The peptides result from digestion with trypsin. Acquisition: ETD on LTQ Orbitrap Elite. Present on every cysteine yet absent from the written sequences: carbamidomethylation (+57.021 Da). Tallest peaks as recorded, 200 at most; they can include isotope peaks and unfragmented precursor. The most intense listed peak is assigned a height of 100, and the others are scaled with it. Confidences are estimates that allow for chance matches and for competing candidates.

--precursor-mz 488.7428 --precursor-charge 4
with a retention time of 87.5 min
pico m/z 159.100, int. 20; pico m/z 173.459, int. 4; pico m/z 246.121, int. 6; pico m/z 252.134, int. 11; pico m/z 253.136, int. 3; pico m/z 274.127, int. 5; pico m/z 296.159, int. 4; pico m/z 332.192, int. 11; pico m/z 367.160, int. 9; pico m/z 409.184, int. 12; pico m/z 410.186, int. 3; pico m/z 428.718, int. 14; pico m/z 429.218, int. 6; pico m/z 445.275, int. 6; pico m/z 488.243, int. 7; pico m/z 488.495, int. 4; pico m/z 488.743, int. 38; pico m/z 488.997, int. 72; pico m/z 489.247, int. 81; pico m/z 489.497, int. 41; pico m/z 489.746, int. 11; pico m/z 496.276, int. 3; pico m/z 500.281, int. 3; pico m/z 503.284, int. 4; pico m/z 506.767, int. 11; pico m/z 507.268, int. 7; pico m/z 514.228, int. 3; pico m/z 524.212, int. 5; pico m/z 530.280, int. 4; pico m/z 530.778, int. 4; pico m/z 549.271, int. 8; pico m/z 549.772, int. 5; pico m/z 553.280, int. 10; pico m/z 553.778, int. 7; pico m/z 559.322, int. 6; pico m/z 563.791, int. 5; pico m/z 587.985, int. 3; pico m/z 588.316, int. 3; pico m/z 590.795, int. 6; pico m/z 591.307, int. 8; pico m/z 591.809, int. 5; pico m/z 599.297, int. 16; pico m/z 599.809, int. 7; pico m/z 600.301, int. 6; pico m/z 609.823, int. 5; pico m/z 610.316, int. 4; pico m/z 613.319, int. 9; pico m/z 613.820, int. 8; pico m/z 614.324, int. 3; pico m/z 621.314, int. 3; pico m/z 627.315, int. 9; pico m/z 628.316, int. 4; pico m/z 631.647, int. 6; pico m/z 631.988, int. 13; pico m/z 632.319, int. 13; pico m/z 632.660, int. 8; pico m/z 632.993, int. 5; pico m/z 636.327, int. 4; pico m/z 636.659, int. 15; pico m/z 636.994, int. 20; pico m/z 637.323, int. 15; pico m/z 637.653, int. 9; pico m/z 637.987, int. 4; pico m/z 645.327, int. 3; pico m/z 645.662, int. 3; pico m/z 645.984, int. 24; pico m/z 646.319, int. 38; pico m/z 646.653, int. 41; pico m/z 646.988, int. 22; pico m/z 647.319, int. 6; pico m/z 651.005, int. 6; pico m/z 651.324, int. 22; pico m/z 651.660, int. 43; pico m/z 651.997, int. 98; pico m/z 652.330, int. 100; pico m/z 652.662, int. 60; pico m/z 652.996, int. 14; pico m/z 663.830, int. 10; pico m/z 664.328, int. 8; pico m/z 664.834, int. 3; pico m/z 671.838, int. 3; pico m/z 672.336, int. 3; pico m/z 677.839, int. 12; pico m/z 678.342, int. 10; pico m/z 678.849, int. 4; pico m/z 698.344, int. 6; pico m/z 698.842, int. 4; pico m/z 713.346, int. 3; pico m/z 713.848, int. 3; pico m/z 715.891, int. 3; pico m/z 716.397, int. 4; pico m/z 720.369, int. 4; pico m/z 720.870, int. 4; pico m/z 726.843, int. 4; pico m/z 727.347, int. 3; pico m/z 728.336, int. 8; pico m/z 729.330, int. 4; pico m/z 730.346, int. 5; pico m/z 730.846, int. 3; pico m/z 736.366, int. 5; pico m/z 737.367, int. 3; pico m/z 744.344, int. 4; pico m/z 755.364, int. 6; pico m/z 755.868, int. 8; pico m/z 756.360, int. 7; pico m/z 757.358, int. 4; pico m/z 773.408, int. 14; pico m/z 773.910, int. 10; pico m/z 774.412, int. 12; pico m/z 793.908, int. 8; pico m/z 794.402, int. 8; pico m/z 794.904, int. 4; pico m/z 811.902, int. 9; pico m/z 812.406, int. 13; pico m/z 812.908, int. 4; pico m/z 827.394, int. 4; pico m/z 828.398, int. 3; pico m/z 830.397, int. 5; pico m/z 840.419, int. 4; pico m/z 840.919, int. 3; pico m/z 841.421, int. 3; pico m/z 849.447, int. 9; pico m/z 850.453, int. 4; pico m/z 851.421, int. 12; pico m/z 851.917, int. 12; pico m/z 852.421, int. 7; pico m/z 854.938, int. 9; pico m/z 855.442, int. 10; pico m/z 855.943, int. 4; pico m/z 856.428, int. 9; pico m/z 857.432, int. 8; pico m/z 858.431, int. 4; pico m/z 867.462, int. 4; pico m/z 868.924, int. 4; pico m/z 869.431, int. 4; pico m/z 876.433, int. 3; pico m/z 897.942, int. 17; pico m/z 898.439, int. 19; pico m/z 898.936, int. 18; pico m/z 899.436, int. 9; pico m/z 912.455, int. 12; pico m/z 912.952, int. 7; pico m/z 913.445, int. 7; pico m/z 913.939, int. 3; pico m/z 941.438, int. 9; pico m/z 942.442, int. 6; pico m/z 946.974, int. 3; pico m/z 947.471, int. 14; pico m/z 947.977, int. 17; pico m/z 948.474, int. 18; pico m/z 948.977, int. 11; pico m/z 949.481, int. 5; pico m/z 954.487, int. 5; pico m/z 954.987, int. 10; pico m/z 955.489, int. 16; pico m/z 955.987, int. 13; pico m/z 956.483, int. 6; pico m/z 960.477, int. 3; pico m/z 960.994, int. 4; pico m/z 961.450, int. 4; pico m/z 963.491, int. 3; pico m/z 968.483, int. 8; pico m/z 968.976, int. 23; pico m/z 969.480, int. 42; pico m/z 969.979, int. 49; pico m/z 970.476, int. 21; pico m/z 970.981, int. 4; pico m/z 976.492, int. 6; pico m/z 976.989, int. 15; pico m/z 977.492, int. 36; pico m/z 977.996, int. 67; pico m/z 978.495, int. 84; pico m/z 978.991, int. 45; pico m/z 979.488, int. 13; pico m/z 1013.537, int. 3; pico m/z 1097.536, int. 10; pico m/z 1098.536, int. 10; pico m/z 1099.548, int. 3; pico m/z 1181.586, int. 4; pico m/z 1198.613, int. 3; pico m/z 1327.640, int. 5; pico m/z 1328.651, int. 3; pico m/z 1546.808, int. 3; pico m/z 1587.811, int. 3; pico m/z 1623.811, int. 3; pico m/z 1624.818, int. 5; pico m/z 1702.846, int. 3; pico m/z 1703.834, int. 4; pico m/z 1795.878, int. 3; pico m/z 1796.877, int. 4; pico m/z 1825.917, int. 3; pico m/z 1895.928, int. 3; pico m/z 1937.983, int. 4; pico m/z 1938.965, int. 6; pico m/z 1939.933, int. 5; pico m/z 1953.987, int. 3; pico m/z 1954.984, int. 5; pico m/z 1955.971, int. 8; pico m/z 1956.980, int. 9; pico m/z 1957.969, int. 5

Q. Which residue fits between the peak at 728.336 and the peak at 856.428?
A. The spacing of 128.092 matches lysine (K), whose residue mass is 128.095.

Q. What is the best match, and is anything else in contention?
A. YADFIEANRKEDPLDR - 0.99

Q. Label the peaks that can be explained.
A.
159.10: z1
252.13: c2
253.14: c2 M+1
274.13: z2
367.16: c3
428.72: z7 2+
429.22: z7 2+ M+1
488.74: prec 4+
489.00: prec 4+ M+1
489.25: prec 4+ M+2
489.50: prec 4+ M+3
500.28: y4
506.77: z8 2+
507.27: z8 2+ M+1
514.23: c4
549.27: c9 2+
549.77: c9 2+ M+1
563.79: z9 2+
599.30: z5
600.30: z5+H
613.32: c10 2+
613.82: c10 2+ M+1
614.32: c10 2+ M+2
627.32: c5
628.32: c5 M+1
651.32: prec 3+
651.66: prec 3+ M+1
652.00: prec 3+ M+2
652.33: prec 3+ M+3
663.83: z11 2+
664.33: z11 2+ M+1
664.83: z11 2+ M+2
677.84: c11 2+
678.34: c11 2+ M+1
678.85: c11 2+ M+2
720.37: z12 2+
720.87: z12 2+ M+1
728.34: z6
756.36: c6
757.36: c6 M+1
793.91: z13 2+
827.39: c7
828.40: c7 M+1
840.42: c14 2+
840.92: c14 2+ M+1
841.42: c14 2+ M+2
851.42: z14 2+
851.92: z14 2+ M+1
852.42: z14 2+ M+2
856.43: z7
857.43: z7+H
858.43: z7+H M+1
897.94: c15 2+
898.44: c15 2+ M+1
898.94: c15 2+ M+2
899.44: c15 2+ M+3
941.44: c8
942.44: c8 M+1
1013.54: z8+H
1097.54: c9
1098.54: c9 M+1
1099.55: c9 M+2
1198.61: z10+H
1587.81: z13+H
1702.85: z14+H

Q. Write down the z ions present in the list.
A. z1, z2, z5, z6, z7, z8, z9, z11, z12, z13 and z14.

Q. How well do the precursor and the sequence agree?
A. The m/z should be 488.7432 in theory, so the error is -0.7 ppm.